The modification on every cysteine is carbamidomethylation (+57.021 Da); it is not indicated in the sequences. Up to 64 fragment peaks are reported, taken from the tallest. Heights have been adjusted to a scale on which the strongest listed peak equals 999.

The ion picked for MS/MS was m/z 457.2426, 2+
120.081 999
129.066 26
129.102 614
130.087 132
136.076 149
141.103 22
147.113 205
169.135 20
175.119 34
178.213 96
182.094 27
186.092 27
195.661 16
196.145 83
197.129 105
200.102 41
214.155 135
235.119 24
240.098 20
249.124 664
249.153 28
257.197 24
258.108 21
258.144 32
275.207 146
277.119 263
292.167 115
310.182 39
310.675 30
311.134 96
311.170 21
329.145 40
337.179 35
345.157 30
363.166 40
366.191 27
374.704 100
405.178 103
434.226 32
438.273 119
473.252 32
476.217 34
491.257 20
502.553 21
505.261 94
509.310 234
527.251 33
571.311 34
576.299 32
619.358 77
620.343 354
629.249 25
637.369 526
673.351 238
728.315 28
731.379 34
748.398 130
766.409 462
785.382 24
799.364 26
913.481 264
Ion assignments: 147.113 = y1+ +K | 275.207 = y2+ +K | 438.273 = y3+ +Y | 509.310 = y4+ +A | 637.369 = y5+ +Q | 766.409 = y6+ +E | 277.119 = b2+ +FE | 405.178 = b3+ +Q | 476.217 = b4+ +A | 129.102 = y1-H2O+ | 130.087 = y1-NH3+ | 257.197 = y2-H2O+ | 620.343 = y5-NH3+ | 310.675 = y5-NH3++ | 748.398 = y6-H2O+ | 374.704 = y6-H2O++ | 249.124 = a2+ | 913.481 = prec+ | 200.102 = internal QA | 240.098 = internal EQ-H2O | 258.108 = internal EQ | 292.167 = internal YK | 311.134 = internal EQA-H2O | 329.145 = internal EQA | 363.166 = internal QAY | 120.081 = immonium F | 136.076 = immonium Y
Putative peptide: FEQAYKK [very high]
Mods: none
Chemical formula: C43H64N10O12
Calculated monoisotopic mass: 912.4705 Da
Precursor error: +0.1 ppm
Share of listed intensity explained: 79%
Cleavages seen: 6 of 6
Measured neutral mass: 912.471 Da

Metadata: Species in the dataset: Spodoptera frugiperda and Trichoplusia ni. The sample was digested using trypsin. These are deconvoluted peaks, so an ion of higher charge, the precursor included, can appear at its 1+ m/z.